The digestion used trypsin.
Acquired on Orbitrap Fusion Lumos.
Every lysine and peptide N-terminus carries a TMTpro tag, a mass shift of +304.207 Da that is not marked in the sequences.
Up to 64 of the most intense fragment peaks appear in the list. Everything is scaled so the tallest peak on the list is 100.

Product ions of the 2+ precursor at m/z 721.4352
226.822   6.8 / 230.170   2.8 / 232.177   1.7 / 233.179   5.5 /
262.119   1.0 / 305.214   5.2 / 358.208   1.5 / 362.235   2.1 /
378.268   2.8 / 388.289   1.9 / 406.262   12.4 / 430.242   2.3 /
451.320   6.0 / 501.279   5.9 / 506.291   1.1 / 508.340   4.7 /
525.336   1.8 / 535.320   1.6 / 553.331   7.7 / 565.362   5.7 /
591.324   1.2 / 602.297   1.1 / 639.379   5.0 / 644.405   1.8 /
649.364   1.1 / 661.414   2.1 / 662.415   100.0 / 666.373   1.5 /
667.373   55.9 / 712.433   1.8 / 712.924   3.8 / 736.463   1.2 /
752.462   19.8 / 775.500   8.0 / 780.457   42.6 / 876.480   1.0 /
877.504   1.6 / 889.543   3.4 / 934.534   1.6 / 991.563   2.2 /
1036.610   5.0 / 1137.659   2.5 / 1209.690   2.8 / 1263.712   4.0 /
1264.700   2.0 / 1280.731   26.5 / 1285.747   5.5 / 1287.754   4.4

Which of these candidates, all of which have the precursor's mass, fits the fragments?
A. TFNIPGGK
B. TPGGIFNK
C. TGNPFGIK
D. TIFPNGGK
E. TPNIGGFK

TFNIPGGK, option A. b and y ions matched: 13 for A, 7 for B, 4 for C, 8 for D and 5 for E.

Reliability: confident
Annotation: internal FN 262.119, whole tag 305.214, a1 378.268, b1 406.262, y1 451.320, y2 508.340, a2 525.336, b2-H2O 535.320, b2 553.331, y3 565.362, a3 639.379, y4-H2O 644.405, b3-H2O 649.364, y4 662.415, b3 667.373, prec-H2O(2+) 712.433, prec-NH3(2+) 712.924, a4 752.462, y5 775.500, b4 780.457, b5 877.504, y6 889.543, b6 934.534, y7 1036.610